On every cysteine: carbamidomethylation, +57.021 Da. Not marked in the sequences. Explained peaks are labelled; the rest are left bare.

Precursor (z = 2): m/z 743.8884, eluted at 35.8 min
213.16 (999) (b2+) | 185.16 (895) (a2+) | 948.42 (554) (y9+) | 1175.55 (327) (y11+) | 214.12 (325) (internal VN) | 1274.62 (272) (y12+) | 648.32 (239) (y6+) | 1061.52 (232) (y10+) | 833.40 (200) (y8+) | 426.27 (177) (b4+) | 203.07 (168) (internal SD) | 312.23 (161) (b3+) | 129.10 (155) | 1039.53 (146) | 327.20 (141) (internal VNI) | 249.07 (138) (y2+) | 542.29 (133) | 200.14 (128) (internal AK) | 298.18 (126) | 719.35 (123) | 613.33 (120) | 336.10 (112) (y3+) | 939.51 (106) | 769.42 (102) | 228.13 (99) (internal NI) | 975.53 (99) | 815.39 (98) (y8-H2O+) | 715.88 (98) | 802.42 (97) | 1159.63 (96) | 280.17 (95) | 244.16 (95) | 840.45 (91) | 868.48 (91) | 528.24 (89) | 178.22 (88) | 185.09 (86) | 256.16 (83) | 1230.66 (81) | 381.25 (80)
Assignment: LVVNIDNAKLASDD, very strong
Modifications: none
Elemental formula: C63H107N17O24
Calculated mass: 1485.7675 Da
Precursor mass error: -3.5 ppm
Matched intensity: 70%
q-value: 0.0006
Measured neutral mass: 1485.762 Da
Residues whose order the peaks leave open: L1-V2, N7-A8, K9-A11

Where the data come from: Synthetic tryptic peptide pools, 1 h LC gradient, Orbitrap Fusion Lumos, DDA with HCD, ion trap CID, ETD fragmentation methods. Sample details: run type: standard; material: synthetic tryptic peptide pool. Fragmentation: HCD. Material: synthetic peptides.